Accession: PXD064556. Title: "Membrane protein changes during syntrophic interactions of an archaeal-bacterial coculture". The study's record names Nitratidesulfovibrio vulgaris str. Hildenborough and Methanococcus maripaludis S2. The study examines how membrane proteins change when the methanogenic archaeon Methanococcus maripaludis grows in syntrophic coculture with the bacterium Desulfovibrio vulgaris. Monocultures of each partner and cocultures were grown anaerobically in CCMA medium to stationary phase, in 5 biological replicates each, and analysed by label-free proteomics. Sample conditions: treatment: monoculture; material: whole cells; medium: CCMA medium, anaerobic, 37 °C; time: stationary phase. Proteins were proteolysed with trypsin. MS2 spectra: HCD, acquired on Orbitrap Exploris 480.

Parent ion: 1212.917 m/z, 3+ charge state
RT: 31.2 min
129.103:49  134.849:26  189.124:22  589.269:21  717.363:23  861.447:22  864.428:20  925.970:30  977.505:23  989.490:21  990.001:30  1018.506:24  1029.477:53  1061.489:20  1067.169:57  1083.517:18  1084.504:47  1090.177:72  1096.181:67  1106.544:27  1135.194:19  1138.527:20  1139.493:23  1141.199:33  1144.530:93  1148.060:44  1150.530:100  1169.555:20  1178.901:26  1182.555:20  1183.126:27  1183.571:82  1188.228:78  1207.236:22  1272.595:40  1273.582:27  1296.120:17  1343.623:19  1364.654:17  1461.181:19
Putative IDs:
#1 AKEMEKFIEKVQMQEQGMQAPQHQDDLSYIG (prob. 0.90)
Mods: none | Formula: C156H246N42O52S3 | Cleavages seen: 10 of 30 | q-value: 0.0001 | Organism: Methanococcus maripaludis | Observed mass: 3635.729 Da | Stretches of unproven order: A1-E5, K10-Q16, G17-M18, P21-Y29, I30-G31
Matched peaks: 189.12 [y_2]; 589.27 [b_5]; 717.36 [b_6]; 864.43 [b_7]; 977.51 [b_8]; 989.49 [b_16²⁺]; 1029.48 [y_9-H2O]; 1083.52 [b_18²⁺]; 1106.54 [b_9]; 1138.53 [b_19-H2O²⁺]; 1207.24 [precursor-NH3³⁺]; 1272.60 [y_11]; 1343.62 [y_12]